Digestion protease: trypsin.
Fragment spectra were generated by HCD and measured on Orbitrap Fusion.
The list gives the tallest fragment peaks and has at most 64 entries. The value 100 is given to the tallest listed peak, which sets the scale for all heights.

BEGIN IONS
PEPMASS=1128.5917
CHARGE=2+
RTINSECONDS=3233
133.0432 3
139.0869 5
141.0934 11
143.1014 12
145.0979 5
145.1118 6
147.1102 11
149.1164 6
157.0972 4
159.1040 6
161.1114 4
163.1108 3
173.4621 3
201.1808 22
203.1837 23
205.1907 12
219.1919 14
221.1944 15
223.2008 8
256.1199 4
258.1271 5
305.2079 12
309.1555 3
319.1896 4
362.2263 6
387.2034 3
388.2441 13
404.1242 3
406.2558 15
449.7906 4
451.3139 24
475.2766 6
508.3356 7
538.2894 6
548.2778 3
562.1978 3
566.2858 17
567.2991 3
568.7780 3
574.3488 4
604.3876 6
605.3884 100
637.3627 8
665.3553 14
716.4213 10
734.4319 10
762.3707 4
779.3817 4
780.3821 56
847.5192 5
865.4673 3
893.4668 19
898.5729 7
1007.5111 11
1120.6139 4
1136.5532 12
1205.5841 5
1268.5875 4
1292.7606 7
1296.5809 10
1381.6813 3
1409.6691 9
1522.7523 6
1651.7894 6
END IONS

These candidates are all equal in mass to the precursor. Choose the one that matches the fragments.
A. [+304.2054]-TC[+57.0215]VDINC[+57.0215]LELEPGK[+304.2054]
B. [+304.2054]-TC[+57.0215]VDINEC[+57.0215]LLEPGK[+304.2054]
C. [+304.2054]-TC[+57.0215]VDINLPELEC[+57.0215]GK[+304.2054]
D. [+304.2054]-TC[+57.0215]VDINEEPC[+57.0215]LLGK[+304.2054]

[+304.2054]-TC[+57.0215]VDINEC[+57.0215]LLEPGK[+304.2054], candidate B.

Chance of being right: 0.99
Matched peaks: y1 (451.3139) | y2 (508.3356) | y3 (605.3884) | y4 (734.4319) | y5 (847.5192) | y7 (1120.6139) | b1 (406.2558) | b2 (566.2858) | b3 (665.3553) | b4 (780.3821) | b5 (893.4668) | b6 (1007.5111) | b7 (1136.5532) | b8 (1296.5809) | b9 (1409.6691) | b10 (1522.7523) | b11 (1651.7894) | y4-H2O (716.4213) | b2-H2O (548.2778) | b4-H2O (762.3707) | a2 (538.2894) | a3 (637.3627) | a5 (865.4673) | a8 (1268.5875) | int. C[+57.0215]LL (387.2034) | int. NEC[+57.0215] (404.1242) | immonium C(cam) (133.0432)